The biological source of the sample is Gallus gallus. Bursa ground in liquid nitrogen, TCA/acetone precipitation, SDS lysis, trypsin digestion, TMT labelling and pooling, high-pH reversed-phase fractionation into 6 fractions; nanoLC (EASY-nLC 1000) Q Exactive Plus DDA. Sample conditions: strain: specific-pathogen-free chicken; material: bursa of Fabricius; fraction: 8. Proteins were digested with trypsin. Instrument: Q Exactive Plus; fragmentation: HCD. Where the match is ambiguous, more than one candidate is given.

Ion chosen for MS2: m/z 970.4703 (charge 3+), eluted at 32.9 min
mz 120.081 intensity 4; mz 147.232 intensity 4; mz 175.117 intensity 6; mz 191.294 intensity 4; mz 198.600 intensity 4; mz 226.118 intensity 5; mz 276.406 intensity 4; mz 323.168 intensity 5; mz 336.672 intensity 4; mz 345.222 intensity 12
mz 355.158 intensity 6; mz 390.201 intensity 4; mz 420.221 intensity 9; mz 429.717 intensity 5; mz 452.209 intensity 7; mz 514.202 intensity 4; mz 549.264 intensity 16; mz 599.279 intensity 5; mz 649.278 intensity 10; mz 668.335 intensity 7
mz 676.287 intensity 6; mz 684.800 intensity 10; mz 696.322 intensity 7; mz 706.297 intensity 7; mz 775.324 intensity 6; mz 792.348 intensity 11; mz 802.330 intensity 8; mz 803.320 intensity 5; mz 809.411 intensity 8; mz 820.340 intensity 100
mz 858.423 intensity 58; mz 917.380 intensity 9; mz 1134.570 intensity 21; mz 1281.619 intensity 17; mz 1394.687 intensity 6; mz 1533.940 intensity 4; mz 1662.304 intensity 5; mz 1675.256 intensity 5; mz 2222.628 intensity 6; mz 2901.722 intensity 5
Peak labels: 175.117 (y1); 345.222 (y3); 858.423 (y8); 429.717 (y8++); 1134.570 (y10); 390.201 (b1); 649.278 (b4); 706.297 (b5); 820.340 (b6); 802.330 (b6-H2O); 803.320 (b6-NH3); 792.348 (a6); 226.118 (int(PQ)); 323.168 (int(PPQ)); 355.158 (int(PQE)); 420.221 (int(PPPQ)); 452.209 (int(PPQE)); 549.264 (int(PPPQE)); 599.279 (int(PPQEF)); 120.081 (imm. F)
Call: (tmt)-C(cam)SGN(deam)GNPPPQEFLFYIPGETEGIR
Posterior probability: 85%
Mods: a TMT 6/10/11-plex tag on the N-terminus, carbamidomethylation on C1 and deamidation on N4
Theoretical neutral mass: 2908.3904 Da
Error: -0.5 ppm
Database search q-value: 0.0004
From protein: CD166 antigen (ALCAM, P42292)